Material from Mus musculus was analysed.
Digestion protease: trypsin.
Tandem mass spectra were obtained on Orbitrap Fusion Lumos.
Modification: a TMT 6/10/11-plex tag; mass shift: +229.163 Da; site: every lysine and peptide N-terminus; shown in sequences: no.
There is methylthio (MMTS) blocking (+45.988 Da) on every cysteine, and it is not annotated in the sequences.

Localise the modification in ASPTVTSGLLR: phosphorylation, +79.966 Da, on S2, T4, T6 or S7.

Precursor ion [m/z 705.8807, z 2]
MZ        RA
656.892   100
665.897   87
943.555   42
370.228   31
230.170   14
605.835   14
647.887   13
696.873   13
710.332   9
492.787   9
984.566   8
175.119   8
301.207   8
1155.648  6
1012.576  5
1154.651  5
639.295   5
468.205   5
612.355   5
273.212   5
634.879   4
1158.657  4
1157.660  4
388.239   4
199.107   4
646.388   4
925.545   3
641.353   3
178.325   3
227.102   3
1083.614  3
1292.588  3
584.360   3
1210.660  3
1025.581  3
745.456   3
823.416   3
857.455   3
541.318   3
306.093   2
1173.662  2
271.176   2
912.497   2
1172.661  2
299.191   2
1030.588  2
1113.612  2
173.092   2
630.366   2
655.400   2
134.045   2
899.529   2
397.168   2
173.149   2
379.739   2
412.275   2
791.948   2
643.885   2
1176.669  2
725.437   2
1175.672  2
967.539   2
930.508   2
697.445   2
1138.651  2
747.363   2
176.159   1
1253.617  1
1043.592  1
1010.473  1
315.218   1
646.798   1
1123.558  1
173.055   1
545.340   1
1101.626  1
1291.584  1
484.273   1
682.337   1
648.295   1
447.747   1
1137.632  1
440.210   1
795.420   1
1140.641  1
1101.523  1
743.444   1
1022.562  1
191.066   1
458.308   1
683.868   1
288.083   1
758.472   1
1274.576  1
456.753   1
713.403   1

b2 at 468.205 and y9 at 943.555 will fit S2 but will not fit T4. The observation of b2 at 468.205, y6 at 646.388 and y9 at 943.555 is consistent with S2 and inconsistent with T6. Agreement with b2 at 468.205, y6 at 646.388 and y9 at 943.555 is found for S2 but not for S7. Site assignment: S2 (AS(ph)PTVTSGLLR).

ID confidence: confident
Peaks accounted for: [(175.119, "y1"), (458.308, "y4"), (545.340, "y5"), (646.388, "y6"), (745.456, "y7"), (943.555, "y9"), (301.207, "b1"), (468.205, "b2"), (1010.473, "b8"), (1123.558, "b9"), (271.176, "y2-NH3"), (925.545, "y9-H2O"), (1012.576, "y10-H3PO4"), (370.228, "b2-H3PO4"), (648.295, "b4-H2O"), (747.363, "b5-H2O"), (912.497, "b8-H3PO4"), (1025.581, "b9-H3PO4"), (273.212, "a1"), (440.210, "a2"), (656.892, "precursor-H3PO4 2+"), (696.873, "precursor-H2O 2+"), (199.107, "internal PT"), (230.170, "tag ion")]